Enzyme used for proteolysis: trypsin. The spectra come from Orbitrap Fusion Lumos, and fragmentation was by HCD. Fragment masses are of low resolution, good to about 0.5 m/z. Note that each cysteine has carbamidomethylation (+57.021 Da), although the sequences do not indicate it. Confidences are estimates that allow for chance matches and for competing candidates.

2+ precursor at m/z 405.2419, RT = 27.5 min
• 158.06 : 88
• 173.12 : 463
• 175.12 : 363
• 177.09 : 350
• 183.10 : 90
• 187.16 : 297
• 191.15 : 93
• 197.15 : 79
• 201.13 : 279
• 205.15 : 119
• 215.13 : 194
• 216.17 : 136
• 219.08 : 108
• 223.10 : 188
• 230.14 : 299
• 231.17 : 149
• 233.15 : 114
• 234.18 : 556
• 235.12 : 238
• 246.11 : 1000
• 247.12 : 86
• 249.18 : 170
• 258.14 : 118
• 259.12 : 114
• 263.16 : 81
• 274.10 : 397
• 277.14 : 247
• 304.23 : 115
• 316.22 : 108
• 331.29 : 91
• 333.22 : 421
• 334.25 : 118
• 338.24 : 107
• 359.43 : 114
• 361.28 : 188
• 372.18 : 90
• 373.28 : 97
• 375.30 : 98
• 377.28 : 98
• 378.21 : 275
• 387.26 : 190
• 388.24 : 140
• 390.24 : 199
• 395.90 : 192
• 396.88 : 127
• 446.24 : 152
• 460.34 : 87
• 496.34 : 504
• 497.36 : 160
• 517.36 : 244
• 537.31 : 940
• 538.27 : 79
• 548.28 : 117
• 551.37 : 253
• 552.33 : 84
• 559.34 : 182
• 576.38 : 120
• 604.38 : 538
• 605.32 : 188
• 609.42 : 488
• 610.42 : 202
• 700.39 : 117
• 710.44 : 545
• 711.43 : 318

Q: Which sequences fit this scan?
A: VTIYVSK
Assignment confidence: near certain, 99%
Alternatives: none

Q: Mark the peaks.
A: 173.12 = a2+ | 183.10 = b2-H2O+ | 201.13 = b2+ | 234.18 = y2+ | 316.22 = y3-NH3+ | 333.22 = y3+ | 496.34 = y4+ | 497.36 = y4+ isotope | 576.38 = b5+ | 609.42 = y5+ | 610.42 = y5+ isotope | 710.44 = y6+ | 711.43 = y6+ isotope

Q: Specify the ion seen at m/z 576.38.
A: The peak at m/z 576.38 is assigned to b5+, which represents the first 5 residues (VTIYV), charge 1+.